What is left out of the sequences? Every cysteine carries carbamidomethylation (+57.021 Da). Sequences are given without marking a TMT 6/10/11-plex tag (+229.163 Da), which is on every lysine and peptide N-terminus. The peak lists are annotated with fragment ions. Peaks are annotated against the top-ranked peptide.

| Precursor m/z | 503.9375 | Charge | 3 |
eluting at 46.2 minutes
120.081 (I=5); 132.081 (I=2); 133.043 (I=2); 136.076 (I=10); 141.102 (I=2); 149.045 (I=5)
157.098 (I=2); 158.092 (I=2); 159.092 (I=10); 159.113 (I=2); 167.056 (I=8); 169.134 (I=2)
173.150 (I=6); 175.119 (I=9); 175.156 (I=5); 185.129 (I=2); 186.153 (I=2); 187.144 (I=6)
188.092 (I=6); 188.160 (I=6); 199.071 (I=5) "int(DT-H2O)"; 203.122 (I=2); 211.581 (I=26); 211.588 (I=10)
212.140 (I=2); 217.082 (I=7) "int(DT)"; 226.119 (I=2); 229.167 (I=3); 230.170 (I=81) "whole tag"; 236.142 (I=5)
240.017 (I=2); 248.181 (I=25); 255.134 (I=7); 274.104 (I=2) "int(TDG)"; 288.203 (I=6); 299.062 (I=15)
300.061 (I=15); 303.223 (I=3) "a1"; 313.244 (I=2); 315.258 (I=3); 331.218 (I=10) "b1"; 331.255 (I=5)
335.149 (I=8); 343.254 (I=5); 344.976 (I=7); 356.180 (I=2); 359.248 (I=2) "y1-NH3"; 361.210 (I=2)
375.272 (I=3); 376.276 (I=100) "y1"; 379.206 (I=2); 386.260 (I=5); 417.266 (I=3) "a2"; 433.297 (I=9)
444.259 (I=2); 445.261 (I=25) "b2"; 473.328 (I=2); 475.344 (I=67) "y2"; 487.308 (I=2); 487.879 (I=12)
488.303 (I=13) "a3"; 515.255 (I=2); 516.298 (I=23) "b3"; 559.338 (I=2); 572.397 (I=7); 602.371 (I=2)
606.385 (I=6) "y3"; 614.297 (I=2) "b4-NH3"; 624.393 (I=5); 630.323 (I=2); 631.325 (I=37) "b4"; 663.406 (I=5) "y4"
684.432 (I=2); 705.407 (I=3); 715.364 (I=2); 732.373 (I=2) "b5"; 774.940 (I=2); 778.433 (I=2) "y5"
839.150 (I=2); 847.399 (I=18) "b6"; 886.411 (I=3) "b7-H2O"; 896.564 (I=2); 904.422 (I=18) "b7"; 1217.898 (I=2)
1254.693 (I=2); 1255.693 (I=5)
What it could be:
- TNADTDGMVK (confidence 99%)
Mods: only the fixed ones; Molecular formula: C57[13C]8H110N14[15N]2O22S; Error: -0.2 ppm; Bond coverage: 9 of 9; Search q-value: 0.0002; From protein: Dihydrolipoyl dehydrogenase, mitochondrial (Dld, O08749); Location: 431-440; Protein's organism: Mus musculus; Neutral mass: 1508.791 Da; Order not shown by the fragments: none

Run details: Organism: Mus musculus. Experimental condition: material: liver. The proteins were cleaved with trypsin. Acquisition was done on Q Exactive HF.